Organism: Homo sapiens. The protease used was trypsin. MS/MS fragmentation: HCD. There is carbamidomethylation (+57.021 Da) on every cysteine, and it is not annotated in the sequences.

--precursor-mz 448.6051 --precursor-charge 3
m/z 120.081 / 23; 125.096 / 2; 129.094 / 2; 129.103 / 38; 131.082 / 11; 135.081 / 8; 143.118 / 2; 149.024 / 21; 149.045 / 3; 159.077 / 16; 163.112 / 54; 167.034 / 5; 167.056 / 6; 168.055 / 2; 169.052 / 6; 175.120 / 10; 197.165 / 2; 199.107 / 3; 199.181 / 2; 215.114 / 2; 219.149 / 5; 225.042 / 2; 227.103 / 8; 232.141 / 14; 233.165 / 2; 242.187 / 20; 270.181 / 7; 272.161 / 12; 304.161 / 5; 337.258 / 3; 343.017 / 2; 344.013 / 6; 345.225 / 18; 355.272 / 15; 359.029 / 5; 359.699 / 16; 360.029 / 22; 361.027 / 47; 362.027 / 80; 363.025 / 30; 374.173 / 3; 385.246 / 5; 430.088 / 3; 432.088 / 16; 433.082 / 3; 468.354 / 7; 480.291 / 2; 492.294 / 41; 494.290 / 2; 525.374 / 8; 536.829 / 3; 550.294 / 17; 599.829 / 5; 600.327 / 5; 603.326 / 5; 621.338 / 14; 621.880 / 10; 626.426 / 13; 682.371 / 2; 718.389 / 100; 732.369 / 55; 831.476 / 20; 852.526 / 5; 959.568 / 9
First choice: TGLLKIPEFIGR
Certainty: almost certain
Alternative assignments: none found
Modified residues: none; Mass error: -2.8 ppm; From protein: Leucine-rich repeat-containing protein 39 (LRRC39, Q96DD0); Position in protein: 93-104; Taxon: Homo sapiens; Residues whose order the peaks leave open: none
Interpreted peaks:
imm. F	120.081
a2	131.082
b2	159.077
y1	175.120
y2-NH3	215.114
y2	232.141
b3	272.161
y3	345.225
internal LLK	355.272
y6++	359.699
internal PEF	374.173
b4	385.246
internal LLKI	468.354
y8++	480.291
y4	492.294
y9++	536.829
y5-H2O	603.326
y5	621.338
y11++	621.880
b6	626.426
y6	718.389
y7	831.476
b8	852.526
y8	959.568